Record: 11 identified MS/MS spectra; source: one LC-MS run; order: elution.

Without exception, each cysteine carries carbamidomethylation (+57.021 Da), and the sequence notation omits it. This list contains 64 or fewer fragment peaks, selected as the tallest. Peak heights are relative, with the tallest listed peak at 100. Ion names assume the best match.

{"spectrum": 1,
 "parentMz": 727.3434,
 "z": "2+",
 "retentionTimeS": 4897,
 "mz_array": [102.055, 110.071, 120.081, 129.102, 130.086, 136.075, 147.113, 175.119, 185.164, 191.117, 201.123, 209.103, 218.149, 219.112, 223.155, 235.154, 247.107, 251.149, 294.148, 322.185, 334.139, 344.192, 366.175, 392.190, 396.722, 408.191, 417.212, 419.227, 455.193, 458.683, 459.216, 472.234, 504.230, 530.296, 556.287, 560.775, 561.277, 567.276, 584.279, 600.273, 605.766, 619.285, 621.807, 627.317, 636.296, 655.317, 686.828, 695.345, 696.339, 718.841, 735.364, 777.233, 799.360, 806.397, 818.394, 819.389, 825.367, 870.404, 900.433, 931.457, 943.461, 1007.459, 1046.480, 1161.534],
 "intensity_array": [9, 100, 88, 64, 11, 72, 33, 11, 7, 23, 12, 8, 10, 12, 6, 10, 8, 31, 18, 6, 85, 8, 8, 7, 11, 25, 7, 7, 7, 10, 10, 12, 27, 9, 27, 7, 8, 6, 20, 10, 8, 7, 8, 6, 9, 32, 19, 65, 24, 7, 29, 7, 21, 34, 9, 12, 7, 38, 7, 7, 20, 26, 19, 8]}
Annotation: 147.113 [y1 +K], 294.148 [y2 +M(ox)], 408.191 [y3 +N], 636.296 [y5 +LD], 799.360 [y6 +Y], 870.404 [y7 +A], 1007.459 [y8 +H], 504.230 [y8++], 560.775 [y9++ +L], 219.112 [b2 +FA], 334.139 [b3 +D], 584.279 [b5 +LH], 655.317 [b6 +A], 818.394 [b7 +Y], 931.457 [b8 +L], 1046.480 [b9 +D], 129.102 [y1-H2O], 130.086 [y1-NH3], 344.192 [y3-CH4SO], 459.216 [y4-CH4SO], 619.285 [y5-NH3], 735.364 [y6-CH4SO], 806.397 [y7-CH4SO], 943.461 [y8-CH4SO], 472.234 [y8-CH4SO++], 191.117 [a2], 556.287 [a5], 695.345 [precursor-CH4SO++], 718.841 [precursor-NH3++], 209.103 [int. HA], 223.155 [int. LH-CO], 251.149 [int. LH], 322.185 [int. LHA], 366.175 [int. DLH], 110.071 [immonium H], 120.081 [immonium F], 136.075 [immonium Y], 561.277 [y9++ M+1]
Best match: FADLHAYLDNM(ox)K
Conf.: 0.99
Chemical formula: C65H96N16O20S | Precursor error: +1.0 ppm | Bond coverage: 10 of 11

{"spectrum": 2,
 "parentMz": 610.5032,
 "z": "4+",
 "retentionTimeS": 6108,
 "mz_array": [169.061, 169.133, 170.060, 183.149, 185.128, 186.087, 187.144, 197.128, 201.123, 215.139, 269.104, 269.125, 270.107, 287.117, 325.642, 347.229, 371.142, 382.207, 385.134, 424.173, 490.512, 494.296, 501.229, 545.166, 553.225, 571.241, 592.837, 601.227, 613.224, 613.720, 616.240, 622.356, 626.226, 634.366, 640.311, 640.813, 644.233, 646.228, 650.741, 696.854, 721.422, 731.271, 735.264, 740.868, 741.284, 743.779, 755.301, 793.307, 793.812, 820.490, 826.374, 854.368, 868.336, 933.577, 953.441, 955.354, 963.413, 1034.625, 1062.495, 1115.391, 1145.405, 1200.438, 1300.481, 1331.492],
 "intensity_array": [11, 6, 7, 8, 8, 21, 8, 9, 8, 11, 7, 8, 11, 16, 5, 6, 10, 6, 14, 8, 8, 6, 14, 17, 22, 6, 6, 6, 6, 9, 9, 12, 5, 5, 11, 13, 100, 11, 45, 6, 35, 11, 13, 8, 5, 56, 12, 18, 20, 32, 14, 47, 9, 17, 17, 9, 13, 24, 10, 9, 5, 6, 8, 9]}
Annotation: 287.117 [y2 +MH], 424.173 [y3 +H], 571.241 [y4 +F], 731.271 [y5 +C], 868.336 [y6 +H], 955.354 [y7 +S], 1115.391 [y8 +C], 1300.481 [y10 +GQ], 650.741 [y10++], 743.779 [y11++ +W], 793.307 [y12++ +V], 197.128 [b2 +VP], 644.233 [b6], 741.284 [b7 +P], 854.368 [b8 +L], 953.441 [b9 +V], 269.104 [y2-H2O], 613.224 [y9-H2O++], 613.720 [y9-NH3++], 735.264 [y11-NH3++], 626.226 [b6-H2O], 169.133 [a2], 616.240 [a6], 826.374 [a8], 186.087 [int. GQ], 270.107 [int. PGD], 385.134 [int. PGDD], 545.166 [int. PGDDC], 793.812 [y12++ M+1]
Best match: VPGDDCPLVWGQCSHCFHMH
Conf.: 0.99
Chemical formula: C104H147N31O30S4 | Precursor error: +1.0 ppm | Bond coverage: 13 of 19

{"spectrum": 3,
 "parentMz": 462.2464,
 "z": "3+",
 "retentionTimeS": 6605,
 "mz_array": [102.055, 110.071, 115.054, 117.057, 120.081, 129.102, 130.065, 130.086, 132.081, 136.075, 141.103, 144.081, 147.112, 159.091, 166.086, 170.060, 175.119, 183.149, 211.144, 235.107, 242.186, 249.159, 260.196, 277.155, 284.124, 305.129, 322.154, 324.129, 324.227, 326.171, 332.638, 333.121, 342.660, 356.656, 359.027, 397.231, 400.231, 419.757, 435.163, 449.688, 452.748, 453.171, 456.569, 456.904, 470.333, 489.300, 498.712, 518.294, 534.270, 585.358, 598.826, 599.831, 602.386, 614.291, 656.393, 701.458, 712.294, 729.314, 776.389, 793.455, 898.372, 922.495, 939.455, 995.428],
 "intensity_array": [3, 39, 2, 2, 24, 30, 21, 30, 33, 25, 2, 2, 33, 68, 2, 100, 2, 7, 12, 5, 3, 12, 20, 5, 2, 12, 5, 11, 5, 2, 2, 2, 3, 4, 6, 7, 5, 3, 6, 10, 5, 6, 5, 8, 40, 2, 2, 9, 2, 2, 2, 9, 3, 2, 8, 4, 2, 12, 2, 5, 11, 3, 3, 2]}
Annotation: 147.112 [y1 +K], 260.196 [y2 +L], 470.333 [y4 +PL], 585.358 [y5 +D], 656.393 [y6 +A], 793.455 [y7 +H], 397.231 [y7++], 922.495 [y8 +E], 518.294 [y9++ +L], 599.831 [y10++ +Y], 129.102 [y1-H2O], 130.086 [y1-NH3], 242.186 [y2-H2O], 452.748 [y8-H2O++], 322.154 [a2], 456.569 [precursor-NH3+++], 183.149 [int. PL-CO], 211.144 [int. PL], 249.159 [int. YL-CO], 277.155 [int. YL], 284.124 [int. ADP], 324.129 [int. HAD], 324.227 [int. PLL], 326.171 [int. DPL], 453.171 [int. EHAD], 102.055 [immonium E], 110.071 [immonium H], 136.075 [immonium Y], 159.091 [immonium W], 456.904 [precursor-NH3+++ M+1]
Best match: WYLEHADPLLK
Conf.: 0.99
Chemical formula: C67H97N15O17 | Precursor error: -0.9 ppm | Bond coverage: 9 of 10

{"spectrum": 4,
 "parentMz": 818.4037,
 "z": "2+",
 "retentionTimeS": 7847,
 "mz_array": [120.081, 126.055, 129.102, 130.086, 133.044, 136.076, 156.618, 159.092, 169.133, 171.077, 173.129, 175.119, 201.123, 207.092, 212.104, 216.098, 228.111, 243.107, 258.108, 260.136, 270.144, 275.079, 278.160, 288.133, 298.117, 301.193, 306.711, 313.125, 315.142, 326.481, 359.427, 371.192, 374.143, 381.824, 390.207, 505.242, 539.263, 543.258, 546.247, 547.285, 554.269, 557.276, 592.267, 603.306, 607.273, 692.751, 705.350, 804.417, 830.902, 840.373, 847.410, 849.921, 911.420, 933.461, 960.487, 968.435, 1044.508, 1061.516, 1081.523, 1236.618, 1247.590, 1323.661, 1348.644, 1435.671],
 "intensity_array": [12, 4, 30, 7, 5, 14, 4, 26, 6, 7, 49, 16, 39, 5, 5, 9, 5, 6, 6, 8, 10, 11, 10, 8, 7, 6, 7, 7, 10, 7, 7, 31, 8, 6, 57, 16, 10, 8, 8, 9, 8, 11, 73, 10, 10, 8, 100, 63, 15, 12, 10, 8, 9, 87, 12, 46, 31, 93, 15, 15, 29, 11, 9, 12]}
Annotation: 175.119 [y1 +R], 390.207 [y3 +SQ], 592.267 [y5 +SD], 705.350 [y6 +L], 804.417 [y7 +V], 933.461 [y8 +E], 1061.516 [y9 +Q], 1247.590 [y10 +W], 1348.644 [y11 +T], 1435.671 [y12 +S], 201.123 [b2 +SL], 270.144 [b3-H2O], 371.192 [b4-H2O], 557.276 [b5-H2O], 173.129 [a2], 216.098 [int. SQ], 258.108 [int. QE], 260.136 [int. TW-CO], 288.133 [int. TW], 315.142 [int. WQ], 159.092 [immonium W]
Best match: SLSTWQEVLSDSQR
Conf.: 0.99
Chemical formula: C69H110N20O26 | Precursor error: +1.7 ppm | Bond coverage: 10 of 13

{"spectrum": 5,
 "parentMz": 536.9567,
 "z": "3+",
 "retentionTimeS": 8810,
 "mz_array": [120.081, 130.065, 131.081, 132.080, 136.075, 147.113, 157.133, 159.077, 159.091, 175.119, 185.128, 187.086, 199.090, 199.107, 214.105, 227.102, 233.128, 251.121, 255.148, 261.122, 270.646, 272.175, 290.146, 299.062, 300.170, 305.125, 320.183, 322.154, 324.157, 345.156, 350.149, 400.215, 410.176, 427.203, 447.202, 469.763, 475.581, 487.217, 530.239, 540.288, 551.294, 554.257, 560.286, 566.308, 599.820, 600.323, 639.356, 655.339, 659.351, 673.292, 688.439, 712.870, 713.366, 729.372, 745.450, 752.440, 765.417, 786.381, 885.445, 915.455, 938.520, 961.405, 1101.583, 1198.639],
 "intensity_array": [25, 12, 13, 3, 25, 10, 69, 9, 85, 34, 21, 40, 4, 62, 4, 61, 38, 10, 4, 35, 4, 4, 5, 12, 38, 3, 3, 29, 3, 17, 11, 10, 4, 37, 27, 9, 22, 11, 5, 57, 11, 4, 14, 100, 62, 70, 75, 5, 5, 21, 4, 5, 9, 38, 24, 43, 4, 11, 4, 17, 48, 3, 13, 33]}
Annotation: 175.119 [y1 +R], 290.146 [y2 +D], 427.203 [y3 +H], 214.105 [y3++], 540.288 [y4 +L], 270.646 [y4++], 639.356 [y5 +V], 320.183 [y5++], 752.440 [y6 +I], 938.520 [y7 +W], 469.763 [y7++], 1101.583 [y8 +Y], 551.294 [y8++], 1198.639 [y9 +P], 599.820 [y9++], 712.870 [y11++ +PE], 475.581 [y11+++], 185.128 [b2 +AL], 410.176 [y3-NH3], 655.339 [y10-H2O++], 157.133 [a2], 199.107 [int. PE-CO], 227.102 [int. PE], 233.128 [int. PY-CO], 261.122 [int. PY], 272.175 [int. WI-CO], 300.170 [int. WI], 322.154 [int. YW-CO], 324.157 [int. PEP], 350.149 [int. YW], 447.202 [int. PYW], 487.217 [int. PEPY], 560.286 [int. PYWI], 659.351 [int. PYWIV], 673.292 [int. PEPYW], 786.381 [int. PEPYWI], 136.075 [immonium Y], 159.091 [immonium W], 600.323 [y9++ M+1]
Best match: ALPEPYWIVLHDR
Conf.: 0.99
Chemical formula: C77H113N19O19 | Precursor error: +1.4 ppm | Bond coverage: 10 of 12

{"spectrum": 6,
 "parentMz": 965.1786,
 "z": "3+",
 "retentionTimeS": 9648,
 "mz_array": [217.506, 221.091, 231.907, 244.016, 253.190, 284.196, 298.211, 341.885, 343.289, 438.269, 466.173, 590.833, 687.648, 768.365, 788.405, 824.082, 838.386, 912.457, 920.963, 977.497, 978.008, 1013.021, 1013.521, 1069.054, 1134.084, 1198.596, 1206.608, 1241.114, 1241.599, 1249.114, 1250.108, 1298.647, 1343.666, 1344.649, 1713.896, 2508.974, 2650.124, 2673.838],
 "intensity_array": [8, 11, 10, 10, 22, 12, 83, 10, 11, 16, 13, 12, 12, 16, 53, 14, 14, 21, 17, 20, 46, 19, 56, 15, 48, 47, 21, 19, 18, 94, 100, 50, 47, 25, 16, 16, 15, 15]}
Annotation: 1206.608 [y9], 1343.666 [y10 +H], 920.963 [y14++], 977.497 [y15++ +L], 1013.021 [y16++ +A], 1134.084 [y18++ +NQ], 1198.596 [y19++ +E], 1249.114 [y20++ +T], 1298.647 [y21++ +V], 298.211 [b3 +IAI], 912.457 [y14-NH3++], 284.196 [int. AIV]
Best match: IAIVTENQALQQQLHQEQEQLYLR
Conf.: 0.90
Chemical formula: C126H205N37O41 | Precursor error: +1.6 ppm | Bond coverage: 9 of 23

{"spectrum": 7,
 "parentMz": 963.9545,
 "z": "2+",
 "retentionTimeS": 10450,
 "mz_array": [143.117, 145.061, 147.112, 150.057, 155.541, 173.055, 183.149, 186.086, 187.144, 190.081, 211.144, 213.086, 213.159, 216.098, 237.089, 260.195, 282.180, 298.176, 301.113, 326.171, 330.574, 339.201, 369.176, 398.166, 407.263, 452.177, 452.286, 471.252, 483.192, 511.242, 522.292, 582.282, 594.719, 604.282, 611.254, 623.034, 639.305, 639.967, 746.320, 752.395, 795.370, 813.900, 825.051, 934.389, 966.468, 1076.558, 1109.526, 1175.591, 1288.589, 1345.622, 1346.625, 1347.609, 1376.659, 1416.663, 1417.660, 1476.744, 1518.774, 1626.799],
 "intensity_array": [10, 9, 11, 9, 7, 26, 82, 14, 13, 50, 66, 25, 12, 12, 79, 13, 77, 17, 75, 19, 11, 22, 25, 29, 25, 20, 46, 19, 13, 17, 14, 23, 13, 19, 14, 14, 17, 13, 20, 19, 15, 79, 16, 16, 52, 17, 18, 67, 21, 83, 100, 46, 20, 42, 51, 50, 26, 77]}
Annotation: 150.057 [y1 +M], 237.089 [y2 +S], 452.177 [y5 +SGA], 934.389 [y9], 1288.589 [y12 +LIQ], 1345.622 [y13 +G], 1416.663 [y14 +A], 1626.799 [y16 +PL], 813.900 [y16++], 173.055 [b2 +DG], 301.113 [b3 +Q], 398.166 [b4 +P], 511.242 [b5 +L], 582.282 [b6 +A], 639.305 [b7 +G], 752.395 [b8 +L], 1376.659 [b13], 145.061 [a2], 216.098 [int. SGA], 282.180 [int. PLA], 339.201 [int. QPL], 452.286 [int. PLAGL], 1346.625 [y13 M+1], 1417.660 [y14 M+1]
Best match: DGQPLAGLIQDHMVSGASM
Conf.: 0.99
Chemical formula: C80H131N23O28S2 | Precursor error: -1.6 ppm | Bond coverage: 12 of 18

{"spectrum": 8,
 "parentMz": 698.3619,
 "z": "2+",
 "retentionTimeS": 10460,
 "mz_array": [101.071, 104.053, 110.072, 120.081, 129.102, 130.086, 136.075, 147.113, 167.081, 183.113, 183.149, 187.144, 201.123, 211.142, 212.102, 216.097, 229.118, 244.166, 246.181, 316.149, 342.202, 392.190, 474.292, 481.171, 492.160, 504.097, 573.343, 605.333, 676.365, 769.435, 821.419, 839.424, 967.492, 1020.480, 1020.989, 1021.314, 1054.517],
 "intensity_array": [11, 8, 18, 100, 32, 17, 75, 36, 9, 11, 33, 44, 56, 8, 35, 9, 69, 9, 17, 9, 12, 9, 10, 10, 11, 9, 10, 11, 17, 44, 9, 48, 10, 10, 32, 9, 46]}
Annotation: 147.113 [y1 +K], 246.181 [y2 +V], 474.292 [y4 +DI], 605.333 [y5 +M], 676.365 [y6 +A], 839.424 [y7 +Y], 967.492 [y8 +Q], 1054.517 [y9 +S], 229.118 [b2 +LD], 342.202 [b3 +L], 129.102 [y1-H2O], 130.086 [y1-NH3], 821.419 [y7-H2O], 201.123 [a2], 216.097 [int. SQ], 316.149 [int. DLS], 481.171 [int. YAMD], 101.071 [immonium Q], 104.053 [immonium M], 136.075 [immonium Y]
Best match: LDLSQYAMDIVK
Conf.: 0.99
Chemical formula: C62H102N14O20S | Precursor error: -1.7 ppm | Bond coverage: 9 of 11

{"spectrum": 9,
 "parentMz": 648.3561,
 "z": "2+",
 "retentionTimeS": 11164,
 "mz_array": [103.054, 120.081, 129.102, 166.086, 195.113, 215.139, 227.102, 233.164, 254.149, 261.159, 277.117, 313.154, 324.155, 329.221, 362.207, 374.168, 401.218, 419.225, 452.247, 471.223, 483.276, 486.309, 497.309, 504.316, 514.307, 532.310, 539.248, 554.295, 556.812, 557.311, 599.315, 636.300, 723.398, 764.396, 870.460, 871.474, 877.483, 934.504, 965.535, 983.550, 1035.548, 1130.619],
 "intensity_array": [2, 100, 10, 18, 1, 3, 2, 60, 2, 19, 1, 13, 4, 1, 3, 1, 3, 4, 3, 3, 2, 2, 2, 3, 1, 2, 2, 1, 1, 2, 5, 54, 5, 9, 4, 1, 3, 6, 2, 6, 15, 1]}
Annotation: 166.086 [y1 +F], 313.154 [y2 +F], 539.248 [y4 +PE], 636.300 [y5 +P], 764.396 [y6 +K], 877.483 [y7 +I], 934.504 [y8 +G], 1035.548 [y9 +T], 261.159 [b2 +FL], 362.207 [b3 +T], 419.225 [b4 +G], 532.310 [b5 +I], 983.550 [b9], 1130.619 [b10 +F], 401.218 [b4-H2O], 965.535 [b9-H2O], 483.276 [b9-H2O++], 556.812 [b10-H2O++], 233.164 [a2], 504.316 [a5], 195.113 [int. PP], 215.139 [int. LT], 227.102 [int. PE], 277.117 [int. EF], 324.155 [int. PPE], 374.168 [int. PEF], 452.247 [int. KPPE], 471.223 [int. PPEF], 120.081 [immonium F]
Best match: FLTGIKPPEFF
Conf.: 0.99
Chemical formula: C66H94N12O15 | Precursor error: +1.1 ppm | Bond coverage: 8 of 10

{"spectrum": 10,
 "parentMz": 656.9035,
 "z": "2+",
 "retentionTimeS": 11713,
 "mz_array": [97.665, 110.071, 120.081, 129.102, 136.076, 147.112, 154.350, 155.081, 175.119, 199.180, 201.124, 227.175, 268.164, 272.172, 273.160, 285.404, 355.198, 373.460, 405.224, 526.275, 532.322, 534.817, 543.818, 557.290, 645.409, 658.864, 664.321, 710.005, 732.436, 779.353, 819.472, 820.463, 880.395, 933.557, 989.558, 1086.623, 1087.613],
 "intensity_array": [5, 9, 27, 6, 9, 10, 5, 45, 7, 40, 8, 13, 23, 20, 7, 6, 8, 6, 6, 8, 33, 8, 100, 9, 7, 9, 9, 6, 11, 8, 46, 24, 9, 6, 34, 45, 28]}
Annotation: 175.119 [y1 +R], 272.172 [y2 +P], 532.322 [y4 +FL], 645.409 [y5 +I], 732.436 [y6 +S], 819.472 [y7 +S], 1086.623 [y10 +PGL], 543.818 [y10++], 227.175 [b2 +II], 534.817 [y10-H2O++], 199.180 [a2], 155.081 [int. PG], 201.124 [int. LS], 268.164 [int. IPG], 355.198 [int. PGLS], 120.081 [immonium F]
Best match: IIPGLSSIFLPR
Conf.: 0.99
Chemical formula: C63H105N15O15 | Precursor error: +0.8 ppm | Bond coverage: 7 of 11

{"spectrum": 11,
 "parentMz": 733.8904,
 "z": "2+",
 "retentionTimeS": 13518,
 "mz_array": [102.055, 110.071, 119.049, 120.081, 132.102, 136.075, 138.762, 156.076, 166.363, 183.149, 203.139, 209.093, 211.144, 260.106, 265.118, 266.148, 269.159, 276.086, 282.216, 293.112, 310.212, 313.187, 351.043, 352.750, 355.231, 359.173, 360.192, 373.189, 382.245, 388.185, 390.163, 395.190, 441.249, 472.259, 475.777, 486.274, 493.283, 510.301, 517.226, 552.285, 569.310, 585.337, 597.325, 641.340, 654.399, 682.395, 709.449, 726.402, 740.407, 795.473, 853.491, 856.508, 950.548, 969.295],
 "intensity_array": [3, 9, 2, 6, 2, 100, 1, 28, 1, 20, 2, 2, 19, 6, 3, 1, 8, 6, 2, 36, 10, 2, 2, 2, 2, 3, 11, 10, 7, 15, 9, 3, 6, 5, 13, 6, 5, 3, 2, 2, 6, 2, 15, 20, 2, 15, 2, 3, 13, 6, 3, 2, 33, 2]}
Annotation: 156.076 [y1 +H], 269.159 [y2 +I], 382.245 [y3 +L], 510.301 [y4 +Q], 641.340 [y5 +M], 740.407 [y6 +V], 853.491 [y7 +L], 950.548 [y8 +P], 475.777 [y8++], 388.185 [b3 +(pyro)-QLY], 517.226 [b4 +E], 360.192 [a3], 183.149 [int. PL-CO], 211.144 [int. PL], 260.106 [int. MQ], 265.118 [int. YE-CO], 293.112 [int. YE], 310.212 [int. PLV], 355.231 [int. QLI], 359.173 [int. VMQ], 373.189 [int. MQL], 390.163 [int. YEP], 441.249 [int. PLVM], 472.259 [int. LVMQ], 486.274 [int. MQLI], 569.310 [int. PLVMQ], 682.395 [int. PLVMQL], 102.055 [immonium E], 110.071 [immonium H], 136.075 [immonium Y]
Best match: (pyro)-QLYEPLVMQLIH
Conf.: 0.99
Chemical formula: C69H107N15O18S | Precursor error: +1.6 ppm | Bond coverage: 9 of 11

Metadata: Species sampled: Homo sapiens. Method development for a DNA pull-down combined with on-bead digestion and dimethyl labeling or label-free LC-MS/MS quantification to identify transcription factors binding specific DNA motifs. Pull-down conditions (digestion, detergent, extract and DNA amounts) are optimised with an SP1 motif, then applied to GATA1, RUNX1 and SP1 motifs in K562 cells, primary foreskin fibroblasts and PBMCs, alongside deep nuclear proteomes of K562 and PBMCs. Sample conditions: strain: K562; treatment: none (nuclear proteome); extract: nuclear extract, FASP digest; method: label-free, SAX fractionation; fraction: SAX pH 5. Fragmented by HCD.